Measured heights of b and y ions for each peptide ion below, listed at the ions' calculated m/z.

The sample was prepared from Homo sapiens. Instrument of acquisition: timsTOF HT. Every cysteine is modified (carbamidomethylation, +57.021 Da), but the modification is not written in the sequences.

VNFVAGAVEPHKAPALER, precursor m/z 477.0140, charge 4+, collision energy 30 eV
361.187	473	b(3)
461.267	999	y(8)²⁺
488.283	526	y(4)
585.336	440	y(5)
656.373	220	y(6)
687.878	513	y(13)²⁺
723.397	699	y(14)²⁺
784.468	473	y(7)
921.526	326	y(8)
1018.579	220	y(9)

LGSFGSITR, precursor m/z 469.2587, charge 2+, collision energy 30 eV
258.145	280	b(3)
476.283	300	y(4)
533.304	707	y(5)
680.373	999	y(6)
767.405	162	y(7)
824.426	529	y(8)

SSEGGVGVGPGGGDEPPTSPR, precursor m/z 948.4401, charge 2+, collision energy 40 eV
557.304	486	y(5)
654.357	843	y(6)
673.315	238	b(8)
730.337	513	b(9)
884.411	321	b(11)
941.432	798	b(12)
1166.544	999	y(12)
1223.565	403	y(13)
1379.655	376	y(15)

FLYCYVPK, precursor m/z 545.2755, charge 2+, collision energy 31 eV
343.234	305	y(3)
584.254	726	b(4)
666.328	710	y(5)
747.317	999	b(5)
829.391	215	y(6)
942.475	322	y(7)